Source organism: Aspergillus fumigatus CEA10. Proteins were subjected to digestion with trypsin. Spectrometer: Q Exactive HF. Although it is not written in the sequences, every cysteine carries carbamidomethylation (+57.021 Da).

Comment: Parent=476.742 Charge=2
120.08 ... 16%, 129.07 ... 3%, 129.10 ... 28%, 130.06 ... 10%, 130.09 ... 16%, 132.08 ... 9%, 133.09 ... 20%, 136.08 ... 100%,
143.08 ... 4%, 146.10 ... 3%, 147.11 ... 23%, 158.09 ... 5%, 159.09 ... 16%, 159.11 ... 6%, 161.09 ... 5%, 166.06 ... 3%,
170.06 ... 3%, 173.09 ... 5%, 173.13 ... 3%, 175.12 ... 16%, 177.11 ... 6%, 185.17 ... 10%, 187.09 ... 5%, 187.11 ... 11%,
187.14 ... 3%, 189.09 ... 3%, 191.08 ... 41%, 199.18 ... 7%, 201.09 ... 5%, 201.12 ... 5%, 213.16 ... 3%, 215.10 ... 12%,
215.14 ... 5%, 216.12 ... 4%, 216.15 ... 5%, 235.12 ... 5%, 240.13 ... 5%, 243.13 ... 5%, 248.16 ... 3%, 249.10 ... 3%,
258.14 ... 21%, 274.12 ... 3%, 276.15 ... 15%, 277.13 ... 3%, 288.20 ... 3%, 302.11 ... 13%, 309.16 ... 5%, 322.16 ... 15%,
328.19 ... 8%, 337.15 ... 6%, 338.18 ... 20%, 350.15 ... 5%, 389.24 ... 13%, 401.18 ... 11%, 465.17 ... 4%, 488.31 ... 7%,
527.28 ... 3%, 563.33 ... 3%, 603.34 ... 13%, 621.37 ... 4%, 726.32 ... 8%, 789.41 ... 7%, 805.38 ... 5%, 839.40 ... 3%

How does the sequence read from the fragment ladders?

A neutral mass of 951.469 Da follows from the precursor at m/z 476.742 with charge 2+.

y ladder as read from the C-terminus, with water plus a proton (19.018) as the base:
y1 147.11: +128.09 = K
y2 276.15: +129.04 = E
y3 389.24: +113.09 = L/I
y4 488.31: +99.07 = V
y5 603.34: +115.03 = D
y6 789.41: +186.07 = W
The whole peptide (MH+) lies 163.07 above the last y ion, matching Y

Series: b; read from: N-terminus; start: a proton (1.007):
b2 350.15: +349.14 = a gap consistent with W + Y
b3 465.17: +115.02 = D

So the match is YWDVIEK, and its mass works out to 951.470 Da. Caveat: nothing in these steps tells L from I.

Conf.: secure, 99%
Peaks accounted for:
imm Y: 136.08
y1-H2O: 129.10
y1: 147.11
y2-H2O: 258.14
y1-NH3: 130.09
imm W: 159.09
y2: 276.15
a2: 322.16
y3: 389.24
y5: 603.34
int(WD): 302.11
int(DV): 215.10
int(WDV): 401.18
int(DV-CO): 187.11
int(VI-CO): 185.17
int(DVI): 328.19
y6: 789.41
y4: 488.31
int(IE-CO): 215.14
b2: 350.15
int(IE): 243.13
b3: 465.17
int(VI): 213.16
int(WD-CO): 274.12